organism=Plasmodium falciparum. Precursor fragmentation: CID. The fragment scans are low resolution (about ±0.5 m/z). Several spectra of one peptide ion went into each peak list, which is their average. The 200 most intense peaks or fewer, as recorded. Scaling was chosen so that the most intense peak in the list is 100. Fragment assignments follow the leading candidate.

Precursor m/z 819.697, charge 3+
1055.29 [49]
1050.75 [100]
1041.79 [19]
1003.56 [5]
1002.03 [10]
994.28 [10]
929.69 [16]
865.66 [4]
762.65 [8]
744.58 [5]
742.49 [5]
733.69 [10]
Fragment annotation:
b(16)(2+) 1041.79
b(17)(3+) +D 733.69
y(8)-18 1003.56
y(17)-98(2+) 1055.29
b(17)-98(2+) 1050.75
Best match: HIYQRDDVS[Phospho]EIC[Carbamidomethyl]DNEKDIK
Certainty: weak
Close rivals: HIY[Phospho]QRDDVSEIC[Carbamidomethyl]DNEKDIK, very weak
Too few site-determining ions to place the modification firmly.